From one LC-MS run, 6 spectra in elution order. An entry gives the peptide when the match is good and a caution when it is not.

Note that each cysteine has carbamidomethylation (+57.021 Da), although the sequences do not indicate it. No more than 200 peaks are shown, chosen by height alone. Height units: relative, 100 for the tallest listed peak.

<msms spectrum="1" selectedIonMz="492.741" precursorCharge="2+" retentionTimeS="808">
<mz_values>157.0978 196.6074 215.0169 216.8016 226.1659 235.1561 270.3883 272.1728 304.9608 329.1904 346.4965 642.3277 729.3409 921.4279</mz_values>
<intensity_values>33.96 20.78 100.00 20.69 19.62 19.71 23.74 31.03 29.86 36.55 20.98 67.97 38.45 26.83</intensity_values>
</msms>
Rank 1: GTPSPTDGPR
Estimated confidence: fairly confident, 90%
Next best: none close
Explained peaks:
272.1728 → y2
329.1904 → y3
642.3277 → y6
729.3409 → y7

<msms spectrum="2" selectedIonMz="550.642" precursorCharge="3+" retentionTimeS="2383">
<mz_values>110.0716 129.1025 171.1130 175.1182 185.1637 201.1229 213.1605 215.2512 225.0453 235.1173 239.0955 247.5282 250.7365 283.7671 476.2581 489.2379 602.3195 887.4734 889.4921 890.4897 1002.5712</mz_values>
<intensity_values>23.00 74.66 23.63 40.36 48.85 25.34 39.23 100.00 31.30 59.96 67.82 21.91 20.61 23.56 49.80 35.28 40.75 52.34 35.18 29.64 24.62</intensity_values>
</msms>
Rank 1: IGSGVPHLADVKPFGR
Estimated confidence: fairly confident, 90%
Next best: none close
Explained peaks:
110.0716 → immonium H
171.1130 → b2
175.1182 → y1
476.2581 → y4
889.4921 → y8
890.4897 → y8 isotope
1002.5712 → y9

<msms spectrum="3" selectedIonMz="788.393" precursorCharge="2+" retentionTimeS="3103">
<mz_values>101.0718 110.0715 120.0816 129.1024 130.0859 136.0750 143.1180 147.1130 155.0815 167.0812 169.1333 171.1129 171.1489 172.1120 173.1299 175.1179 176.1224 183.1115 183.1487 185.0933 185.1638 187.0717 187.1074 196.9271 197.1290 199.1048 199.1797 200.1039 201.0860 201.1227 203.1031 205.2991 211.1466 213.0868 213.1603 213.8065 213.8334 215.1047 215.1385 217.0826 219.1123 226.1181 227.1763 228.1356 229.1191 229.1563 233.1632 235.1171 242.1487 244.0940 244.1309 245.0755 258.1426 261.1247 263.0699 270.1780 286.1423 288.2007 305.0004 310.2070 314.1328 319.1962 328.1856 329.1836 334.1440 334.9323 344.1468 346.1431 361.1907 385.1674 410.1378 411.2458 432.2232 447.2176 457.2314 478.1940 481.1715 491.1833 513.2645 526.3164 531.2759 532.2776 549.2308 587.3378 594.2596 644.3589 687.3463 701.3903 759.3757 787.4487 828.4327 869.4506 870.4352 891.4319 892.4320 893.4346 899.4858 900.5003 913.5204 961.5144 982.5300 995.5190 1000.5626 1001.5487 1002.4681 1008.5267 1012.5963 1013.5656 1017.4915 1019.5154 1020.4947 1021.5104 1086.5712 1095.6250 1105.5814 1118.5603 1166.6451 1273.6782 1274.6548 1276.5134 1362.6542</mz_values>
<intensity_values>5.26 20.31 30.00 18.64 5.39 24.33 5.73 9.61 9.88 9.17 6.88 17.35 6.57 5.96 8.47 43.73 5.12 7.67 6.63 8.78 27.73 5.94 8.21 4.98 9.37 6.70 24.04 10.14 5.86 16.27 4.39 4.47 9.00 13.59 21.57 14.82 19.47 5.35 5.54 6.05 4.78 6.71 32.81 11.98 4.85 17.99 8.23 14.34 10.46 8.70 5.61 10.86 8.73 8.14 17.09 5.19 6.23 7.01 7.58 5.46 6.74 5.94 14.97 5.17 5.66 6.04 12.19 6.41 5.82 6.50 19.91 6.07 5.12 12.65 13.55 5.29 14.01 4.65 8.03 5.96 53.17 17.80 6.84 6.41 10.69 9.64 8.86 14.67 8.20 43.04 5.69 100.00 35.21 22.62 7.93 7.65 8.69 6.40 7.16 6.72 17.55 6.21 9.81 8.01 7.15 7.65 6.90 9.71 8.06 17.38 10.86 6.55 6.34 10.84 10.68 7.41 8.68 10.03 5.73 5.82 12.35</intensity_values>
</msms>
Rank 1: M(ox)DFALLPPEVNSAR
Estimated confidence: fairly confident, 90%
Next best: none close
Explained peaks:
120.0816 → immonium F
175.1179 → y1
176.1224 → y1 isotope
263.0699 → b2
410.1378 → b3
481.1715 → b4
594.2596 → b5
869.4506 → y8
982.5300 → y9
1095.6250 → y10
1166.6451 → y11

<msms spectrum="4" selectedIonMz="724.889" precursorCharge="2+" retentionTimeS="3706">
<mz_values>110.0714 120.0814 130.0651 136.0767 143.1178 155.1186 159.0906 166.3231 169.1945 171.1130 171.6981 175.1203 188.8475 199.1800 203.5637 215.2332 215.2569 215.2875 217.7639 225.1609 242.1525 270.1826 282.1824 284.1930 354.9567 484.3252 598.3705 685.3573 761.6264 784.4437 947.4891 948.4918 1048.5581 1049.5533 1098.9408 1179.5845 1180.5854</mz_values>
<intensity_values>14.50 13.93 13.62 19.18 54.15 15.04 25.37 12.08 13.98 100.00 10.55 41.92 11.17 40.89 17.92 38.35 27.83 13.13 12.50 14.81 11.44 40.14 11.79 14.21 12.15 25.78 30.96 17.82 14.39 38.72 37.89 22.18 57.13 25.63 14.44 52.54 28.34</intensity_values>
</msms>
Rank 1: AVVMTYWNPVLR
Estimated confidence: confident, 99%
Next best: none close
Explained peaks:
136.0767 → immonium Y
143.1178 → a2
159.0906 → immonium W
171.1130 → b2
175.1203 → y1
270.1826 → b3
484.3252 → y4
598.3705 → y5
784.4437 → y6
1048.5581 → y8
1049.5533 → y8 isotope
1179.5845 → y9
1180.5854 → y9 isotope

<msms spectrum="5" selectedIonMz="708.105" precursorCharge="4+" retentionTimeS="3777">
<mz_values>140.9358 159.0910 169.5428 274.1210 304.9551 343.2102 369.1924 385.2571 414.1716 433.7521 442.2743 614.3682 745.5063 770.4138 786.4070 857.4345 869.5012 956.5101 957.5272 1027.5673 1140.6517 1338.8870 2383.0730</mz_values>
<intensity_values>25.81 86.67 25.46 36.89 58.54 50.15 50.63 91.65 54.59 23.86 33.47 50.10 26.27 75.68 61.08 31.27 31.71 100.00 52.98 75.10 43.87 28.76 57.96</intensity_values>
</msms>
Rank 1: FEHLVGYPFAPHYVDVTAGDTQPLR
Estimated confidence: tentative, 60%
Next best: none close
Explained peaks:
385.2571 → y3
414.1716 → b3
614.3682 → y5
786.4070 → y7
857.4345 → y8
Probably mixed in: WSLASVNVDVAPR, charge 2, m/z 707.38; its peaks: y3 343.2102, y4 442.2743, y7 770.4138, y9 956.5101

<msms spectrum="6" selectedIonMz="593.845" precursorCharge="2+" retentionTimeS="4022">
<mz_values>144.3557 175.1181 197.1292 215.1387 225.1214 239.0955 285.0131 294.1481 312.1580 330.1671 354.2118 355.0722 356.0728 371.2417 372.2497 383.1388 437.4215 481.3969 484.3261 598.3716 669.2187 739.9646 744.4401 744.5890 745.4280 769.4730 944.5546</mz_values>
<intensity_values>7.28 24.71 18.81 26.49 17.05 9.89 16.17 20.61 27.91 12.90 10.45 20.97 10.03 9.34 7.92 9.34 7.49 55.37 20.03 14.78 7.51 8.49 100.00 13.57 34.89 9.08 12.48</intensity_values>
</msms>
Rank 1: ELSIPYLPVR
Estimated confidence: confident, 99%
Next best: none close
Explained peaks:
175.1181 → y1
197.1292 → PV internal
215.1387 → a2
225.1214 → b2-H2O
312.1580 → b3-H2O
330.1671 → b3
354.2118 → y3-NH3
371.2417 → y3
484.3261 → y4
744.4401 → y6
944.5546 → y8

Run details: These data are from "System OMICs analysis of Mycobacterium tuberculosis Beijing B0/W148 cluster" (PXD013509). Material from Mycobacterium tuberculosis was analysed. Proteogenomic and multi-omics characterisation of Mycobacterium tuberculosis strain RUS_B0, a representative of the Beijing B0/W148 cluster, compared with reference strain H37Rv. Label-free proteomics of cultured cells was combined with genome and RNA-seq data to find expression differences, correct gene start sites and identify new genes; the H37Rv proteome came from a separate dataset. Sample details: material: cells; medium: Middlebrook 7H9 with OADC; extract: whole-cell lysate, in-gel trypsin digest. The proteins were cleaved with trypsin. Mass spectrometer used: Q Exactive.